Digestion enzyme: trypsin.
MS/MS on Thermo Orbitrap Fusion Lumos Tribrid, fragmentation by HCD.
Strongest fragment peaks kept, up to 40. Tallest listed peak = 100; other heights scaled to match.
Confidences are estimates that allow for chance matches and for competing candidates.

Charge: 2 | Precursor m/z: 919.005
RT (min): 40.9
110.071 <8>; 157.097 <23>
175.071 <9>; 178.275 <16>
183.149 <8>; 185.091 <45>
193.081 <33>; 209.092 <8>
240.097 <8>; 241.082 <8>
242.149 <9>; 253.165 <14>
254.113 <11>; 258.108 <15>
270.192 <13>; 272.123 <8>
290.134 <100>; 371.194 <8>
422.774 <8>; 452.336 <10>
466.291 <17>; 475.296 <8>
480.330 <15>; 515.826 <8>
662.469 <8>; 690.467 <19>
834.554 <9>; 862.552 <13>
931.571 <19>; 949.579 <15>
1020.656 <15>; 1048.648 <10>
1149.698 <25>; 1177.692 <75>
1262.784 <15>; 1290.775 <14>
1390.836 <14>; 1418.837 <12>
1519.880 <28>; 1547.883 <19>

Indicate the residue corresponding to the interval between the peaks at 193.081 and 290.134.
Difference 97.053, in line with proline (P) (residue mass 97.053).

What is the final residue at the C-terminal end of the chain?
Serine, S.

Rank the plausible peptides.
  LRPIPITASVEIQEPSS, very strong

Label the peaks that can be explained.
290.134 is y3, 1177.692 is b11, 185.091 is int PS, 193.081 is y2, 1519.880 is a14, 1149.698 is a11, 157.097 is int PS-CO, 931.571 is b9-H2O, 690.467 is b6, 1547.883 is b14, 466.291 is b9-H2O²⁺, 480.330 is b4, 1020.656 is a10, 1262.784 is a12, 258.108 is int QE, 949.579 is b9, 1390.836 is a13, 253.165 is b2-NH3, 1290.775 is b12, 862.552 is b8, 270.192 is b2, 1418.837 is b13, 452.336 is a4, 1048.648 is b10, 175.071 is y2-H2O, 834.554 is a8, 242.149 is int IQ, 371.194 is int EIQ, 240.097 is int QE-H2O, 475.296 is b9²⁺, 272.123 is y3-H2O, 515.826 is b10-H2O²⁺, 422.774 is b8-H2O²⁺, 662.469 is a6

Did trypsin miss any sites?
None were missed.